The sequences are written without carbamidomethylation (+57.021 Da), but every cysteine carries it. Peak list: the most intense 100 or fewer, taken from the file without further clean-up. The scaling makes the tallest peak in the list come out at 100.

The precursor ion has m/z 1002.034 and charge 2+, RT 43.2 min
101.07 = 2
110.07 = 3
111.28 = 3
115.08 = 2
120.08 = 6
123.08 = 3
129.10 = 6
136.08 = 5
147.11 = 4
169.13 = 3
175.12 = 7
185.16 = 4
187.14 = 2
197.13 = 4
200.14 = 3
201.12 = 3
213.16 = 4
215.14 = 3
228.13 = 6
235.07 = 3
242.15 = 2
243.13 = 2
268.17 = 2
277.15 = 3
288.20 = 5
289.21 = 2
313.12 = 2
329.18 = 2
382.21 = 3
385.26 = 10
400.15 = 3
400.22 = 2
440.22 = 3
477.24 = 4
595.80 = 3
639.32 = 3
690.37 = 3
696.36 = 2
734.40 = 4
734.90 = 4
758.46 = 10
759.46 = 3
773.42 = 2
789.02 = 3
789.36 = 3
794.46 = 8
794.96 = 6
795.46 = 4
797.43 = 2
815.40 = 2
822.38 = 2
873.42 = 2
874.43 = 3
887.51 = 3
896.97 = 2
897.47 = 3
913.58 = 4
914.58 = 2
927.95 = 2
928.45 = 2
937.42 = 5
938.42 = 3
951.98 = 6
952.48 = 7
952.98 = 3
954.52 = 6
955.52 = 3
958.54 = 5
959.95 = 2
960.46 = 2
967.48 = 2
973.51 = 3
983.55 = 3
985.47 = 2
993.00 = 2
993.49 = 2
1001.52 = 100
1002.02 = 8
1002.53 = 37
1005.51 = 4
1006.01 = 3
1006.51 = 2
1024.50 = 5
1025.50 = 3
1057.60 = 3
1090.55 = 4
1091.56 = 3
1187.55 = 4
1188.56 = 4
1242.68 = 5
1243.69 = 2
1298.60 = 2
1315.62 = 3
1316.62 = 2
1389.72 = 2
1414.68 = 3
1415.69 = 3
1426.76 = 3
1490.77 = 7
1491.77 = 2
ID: VQTAITM(+15.99)GQVAEPYIPLR (0.50); VQTAITM(+15.99)GQVAEPYLPLR (0.50)
These differ only by I and L, which have the same mass.
Precursor neutral mass: 2002.053 Da
Identified fragments under the best match: 175.12 y1, 288.20 y2, 385.26 y3, 758.46 y6, 887.51 y7, 958.54 y8, 1057.60 y9, 1242.68 y11, 1389.72 y12, 1490.77 y13, 228.13 b2, 329.18 b3, 400.22 b4, 382.21 b4-H2O, 200.14 a2, 101.07 immonium Q, 136.08 immonium Y, 289.21 y2 13C, 759.46 y6 13C, 1243.69 y11 13C, 1491.77 y13 13C

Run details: The proteins had been digested by trypsin. Mass spectrometer Orbitrap Exploris 480, fragmentation HCD.